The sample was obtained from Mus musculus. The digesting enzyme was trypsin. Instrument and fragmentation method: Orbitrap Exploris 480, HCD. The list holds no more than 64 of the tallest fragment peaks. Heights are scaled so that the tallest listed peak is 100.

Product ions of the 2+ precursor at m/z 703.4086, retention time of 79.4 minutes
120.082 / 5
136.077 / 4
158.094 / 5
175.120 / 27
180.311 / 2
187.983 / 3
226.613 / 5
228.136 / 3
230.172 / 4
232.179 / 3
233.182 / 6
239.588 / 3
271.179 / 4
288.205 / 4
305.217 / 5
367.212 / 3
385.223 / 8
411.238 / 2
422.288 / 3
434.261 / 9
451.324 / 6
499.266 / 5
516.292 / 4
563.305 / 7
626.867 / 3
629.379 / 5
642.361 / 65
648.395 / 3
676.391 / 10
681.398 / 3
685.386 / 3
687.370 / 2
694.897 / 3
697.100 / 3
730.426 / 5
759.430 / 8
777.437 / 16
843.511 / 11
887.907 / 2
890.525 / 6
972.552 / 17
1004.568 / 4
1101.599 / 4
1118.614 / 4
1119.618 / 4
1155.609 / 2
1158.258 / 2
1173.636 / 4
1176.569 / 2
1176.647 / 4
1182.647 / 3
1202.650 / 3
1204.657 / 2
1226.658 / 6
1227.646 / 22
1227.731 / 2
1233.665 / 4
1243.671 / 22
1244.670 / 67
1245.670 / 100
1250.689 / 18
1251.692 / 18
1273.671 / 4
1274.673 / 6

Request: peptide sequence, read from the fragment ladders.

The precursor appears at m/z 703.4086 with charge 2+; its neutral mass is 1404.803 Da.

Take water plus a proton (19.018) as the start and read the y series from the C-terminus:
y1 175.120: +156.102 = R
y2 288.205: +113.085 = L/I
y4 516.292: +228.087 = a gap, perhaps M + P, or N + N
y5 629.379: +113.087 = L/I
y6 730.426: +101.047 = T
y7 843.511: +113.085 = L/I
y8 972.552: +129.041 = E
From the last y ion up to MH+: 433.26 = E with the terminal +304.21

The b series is read from the N-terminus and starts from a proton (1.007):
b1 434.261: +433.254 = E with the terminal +304.21
b2 563.305: +129.044 = E
b3 676.391: +113.086 = L/I
b4 777.437: +101.046 = T
b5 890.525: +113.088 = L/I
b6 1004.568: +114.043 = N
b7 1118.614: +114.046 = N
What remains between the final b ion and the whole peptide (MH+, less water)? 269.19 = a gap, perhaps L/I + R

Record: peptide (+304.21)-EELTLNNIR, matched; mass 1404.790 Da, calculated. Caveat: nothing in these steps tells L from I.

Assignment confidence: secure, 99%
Ions assigned: 175.120 y1, 288.205 y2, 516.292 y4, 629.379 y5, 730.426 y6, 843.511 y7, 972.552 y8, 434.261 b1, 563.305 b2, 676.391 b3, 777.437 b4, 890.525 b5, 1004.568 b6, 1118.614 b7, 158.094 y1-17, 271.179 y2-17, 385.223 y3-17, 499.266 y4-17, 759.430 b4-18, 648.395 a3, 694.897 p-17^2, 305.217 whole tag, 1119.618 b7+i